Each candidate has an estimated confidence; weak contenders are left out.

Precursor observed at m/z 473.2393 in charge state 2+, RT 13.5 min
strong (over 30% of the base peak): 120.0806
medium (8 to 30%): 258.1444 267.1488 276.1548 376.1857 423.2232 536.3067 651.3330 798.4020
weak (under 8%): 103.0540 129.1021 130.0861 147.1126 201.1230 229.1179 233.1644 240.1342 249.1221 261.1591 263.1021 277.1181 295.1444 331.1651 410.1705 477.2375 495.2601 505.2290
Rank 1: FFDLFEK [possible, 60%]; FFDIFEK [possible, 40%]
Precursor neutral mass: 944.464 Da
Peak labels, assuming the first: {"F immonium": 120.08, "y1-H2O": 129.10, "y1-NH3": 130.09, "y1": 147.11, "internal DL-CO": 201.12, "internal DL": 229.12, "internal LF-CO": 233.16, "internal FE-CO": 249.12, "y2-H2O": 258.14, "internal LF": 261.16, "internal FD": 263.10, "a2": 267.15, "y2": 276.15, "internal FE": 277.12, "b2": 295.14, "internal FDL": 376.19, "b3": 410.17, "y3": 423.22, "internal DLFE": 505.23, "y4": 536.31, "y5": 651.33, "y6": 798.40}

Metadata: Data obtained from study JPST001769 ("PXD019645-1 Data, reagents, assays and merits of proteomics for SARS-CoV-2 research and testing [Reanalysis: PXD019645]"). Protease for the digest: trypsin. The instrument in this experiment was Orbitrap Fusion Lumos.